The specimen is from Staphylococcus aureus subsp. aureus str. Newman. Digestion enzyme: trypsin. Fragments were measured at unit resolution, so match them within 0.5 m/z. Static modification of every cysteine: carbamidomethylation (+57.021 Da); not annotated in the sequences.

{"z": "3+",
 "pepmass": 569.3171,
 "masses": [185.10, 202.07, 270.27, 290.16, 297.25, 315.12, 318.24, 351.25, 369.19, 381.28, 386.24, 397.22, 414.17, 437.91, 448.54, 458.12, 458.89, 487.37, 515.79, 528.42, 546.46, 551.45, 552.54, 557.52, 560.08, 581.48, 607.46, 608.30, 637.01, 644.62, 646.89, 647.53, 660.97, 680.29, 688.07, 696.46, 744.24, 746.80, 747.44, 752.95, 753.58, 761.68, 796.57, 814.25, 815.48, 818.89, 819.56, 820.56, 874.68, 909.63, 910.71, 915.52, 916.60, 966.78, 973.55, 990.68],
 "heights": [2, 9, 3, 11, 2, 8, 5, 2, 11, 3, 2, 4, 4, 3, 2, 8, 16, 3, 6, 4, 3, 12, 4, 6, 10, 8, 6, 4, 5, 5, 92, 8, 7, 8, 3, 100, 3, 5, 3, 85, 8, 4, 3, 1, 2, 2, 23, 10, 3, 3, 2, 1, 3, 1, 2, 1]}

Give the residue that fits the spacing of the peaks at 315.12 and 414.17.
The separation is 99.05, consistent with valine (V) at residue mass 99.07.

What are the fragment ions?
202.07 b2
315.12 b3
381.28 y6++
397.22 b4-NH3
414.17 b4
437.91 y7++
487.37 y8++
515.79 y9++
551.45 y4
552.54 y4 13C
581.48 y10++
646.89 y11++
696.46 y12++
752.95 y13++
874.68 y7
973.55 y8

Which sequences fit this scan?
#1 SNLVMMGVLPLEFKK, probability 0.99

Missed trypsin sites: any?
1 in total, after K14.

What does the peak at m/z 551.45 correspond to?
Assignment for m/z 551.45: y4, i.e. the last 4 residues (EFKK), charge 1+.